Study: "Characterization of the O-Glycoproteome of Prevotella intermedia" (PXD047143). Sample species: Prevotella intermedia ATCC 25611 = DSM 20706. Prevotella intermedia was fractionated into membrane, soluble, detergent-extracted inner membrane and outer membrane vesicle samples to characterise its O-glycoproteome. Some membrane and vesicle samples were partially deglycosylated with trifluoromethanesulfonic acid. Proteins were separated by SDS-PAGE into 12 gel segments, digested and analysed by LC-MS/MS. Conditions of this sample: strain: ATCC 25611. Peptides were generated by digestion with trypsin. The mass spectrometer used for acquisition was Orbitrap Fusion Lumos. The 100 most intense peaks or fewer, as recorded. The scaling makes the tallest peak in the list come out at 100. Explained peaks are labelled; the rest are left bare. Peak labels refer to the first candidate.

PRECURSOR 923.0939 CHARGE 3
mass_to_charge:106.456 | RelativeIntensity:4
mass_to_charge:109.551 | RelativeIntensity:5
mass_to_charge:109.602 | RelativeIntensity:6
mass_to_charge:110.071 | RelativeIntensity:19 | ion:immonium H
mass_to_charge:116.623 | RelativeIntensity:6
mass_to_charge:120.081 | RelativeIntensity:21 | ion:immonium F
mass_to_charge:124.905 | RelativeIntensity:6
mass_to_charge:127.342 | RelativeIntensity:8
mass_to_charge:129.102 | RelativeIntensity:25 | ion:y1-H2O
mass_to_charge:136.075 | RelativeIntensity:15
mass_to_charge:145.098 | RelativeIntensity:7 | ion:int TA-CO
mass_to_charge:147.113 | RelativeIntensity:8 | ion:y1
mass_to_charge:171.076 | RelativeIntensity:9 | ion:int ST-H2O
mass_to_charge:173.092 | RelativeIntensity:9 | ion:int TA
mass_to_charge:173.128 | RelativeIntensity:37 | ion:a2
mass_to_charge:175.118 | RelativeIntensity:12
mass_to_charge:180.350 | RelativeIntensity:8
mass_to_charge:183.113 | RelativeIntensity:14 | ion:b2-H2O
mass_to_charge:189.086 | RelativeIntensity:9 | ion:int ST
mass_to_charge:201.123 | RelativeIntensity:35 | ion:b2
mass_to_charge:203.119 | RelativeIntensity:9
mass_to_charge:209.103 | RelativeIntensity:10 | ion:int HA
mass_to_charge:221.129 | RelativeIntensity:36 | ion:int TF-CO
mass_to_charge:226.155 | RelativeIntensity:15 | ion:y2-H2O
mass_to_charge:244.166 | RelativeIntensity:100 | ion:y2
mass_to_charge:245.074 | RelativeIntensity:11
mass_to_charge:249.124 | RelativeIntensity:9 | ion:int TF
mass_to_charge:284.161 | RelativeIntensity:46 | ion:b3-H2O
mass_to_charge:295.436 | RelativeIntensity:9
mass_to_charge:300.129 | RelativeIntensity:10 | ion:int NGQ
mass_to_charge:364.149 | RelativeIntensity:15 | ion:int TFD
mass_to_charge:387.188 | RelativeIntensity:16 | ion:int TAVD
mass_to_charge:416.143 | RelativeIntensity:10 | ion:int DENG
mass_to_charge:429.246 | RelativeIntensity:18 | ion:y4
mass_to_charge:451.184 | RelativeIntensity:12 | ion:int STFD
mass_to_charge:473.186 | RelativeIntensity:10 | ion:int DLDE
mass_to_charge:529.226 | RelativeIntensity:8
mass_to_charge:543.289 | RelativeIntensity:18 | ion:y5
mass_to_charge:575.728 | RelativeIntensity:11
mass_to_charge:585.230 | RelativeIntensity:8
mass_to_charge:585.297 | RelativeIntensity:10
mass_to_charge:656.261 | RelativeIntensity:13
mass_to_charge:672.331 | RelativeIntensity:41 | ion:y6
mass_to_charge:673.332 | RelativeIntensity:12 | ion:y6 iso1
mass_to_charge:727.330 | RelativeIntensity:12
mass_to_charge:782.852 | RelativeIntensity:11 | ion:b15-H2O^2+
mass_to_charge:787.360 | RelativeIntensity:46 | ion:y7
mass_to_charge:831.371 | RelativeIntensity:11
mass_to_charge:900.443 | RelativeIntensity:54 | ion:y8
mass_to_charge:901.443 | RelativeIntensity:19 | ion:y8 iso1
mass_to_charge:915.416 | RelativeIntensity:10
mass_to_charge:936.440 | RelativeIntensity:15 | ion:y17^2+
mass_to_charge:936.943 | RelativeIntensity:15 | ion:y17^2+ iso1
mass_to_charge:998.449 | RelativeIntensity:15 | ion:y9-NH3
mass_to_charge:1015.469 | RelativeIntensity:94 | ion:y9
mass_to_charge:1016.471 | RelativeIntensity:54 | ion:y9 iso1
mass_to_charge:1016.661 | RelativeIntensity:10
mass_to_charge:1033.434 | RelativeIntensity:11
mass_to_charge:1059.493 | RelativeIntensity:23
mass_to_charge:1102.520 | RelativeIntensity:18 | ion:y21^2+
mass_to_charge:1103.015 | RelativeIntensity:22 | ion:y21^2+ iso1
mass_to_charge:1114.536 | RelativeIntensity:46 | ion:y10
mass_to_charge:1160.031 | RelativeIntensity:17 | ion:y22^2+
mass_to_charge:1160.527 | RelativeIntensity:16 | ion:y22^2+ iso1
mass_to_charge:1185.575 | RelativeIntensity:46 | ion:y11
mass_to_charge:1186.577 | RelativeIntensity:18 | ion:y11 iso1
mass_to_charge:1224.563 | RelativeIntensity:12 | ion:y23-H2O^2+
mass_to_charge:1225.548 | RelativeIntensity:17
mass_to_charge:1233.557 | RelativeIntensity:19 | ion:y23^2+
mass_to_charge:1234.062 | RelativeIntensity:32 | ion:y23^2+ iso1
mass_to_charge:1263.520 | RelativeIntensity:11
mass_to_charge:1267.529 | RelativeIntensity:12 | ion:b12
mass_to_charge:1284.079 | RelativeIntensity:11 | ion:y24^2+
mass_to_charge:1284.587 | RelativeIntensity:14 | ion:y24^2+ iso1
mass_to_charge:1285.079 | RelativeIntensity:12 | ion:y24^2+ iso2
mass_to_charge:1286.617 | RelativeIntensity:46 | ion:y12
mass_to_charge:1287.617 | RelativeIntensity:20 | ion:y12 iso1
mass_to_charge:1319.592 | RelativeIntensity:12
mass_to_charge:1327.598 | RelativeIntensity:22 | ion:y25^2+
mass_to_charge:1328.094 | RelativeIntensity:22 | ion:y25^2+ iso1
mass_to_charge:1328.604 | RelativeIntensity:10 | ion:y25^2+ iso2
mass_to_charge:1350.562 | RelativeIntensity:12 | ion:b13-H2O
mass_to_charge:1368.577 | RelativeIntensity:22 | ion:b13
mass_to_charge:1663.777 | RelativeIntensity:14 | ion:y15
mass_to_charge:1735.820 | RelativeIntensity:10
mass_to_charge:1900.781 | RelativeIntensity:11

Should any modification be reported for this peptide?
Yes - dioxidation on M12.

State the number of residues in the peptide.
Peptide length = 26 residues.

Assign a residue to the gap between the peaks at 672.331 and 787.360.
The spacing of 115.029 matches aspartate (D), whose residue mass is 115.027.

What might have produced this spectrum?
ISTFDSGSTHAM[Dioxidation]TLTAVDLDENGQPK
Reliability: 85%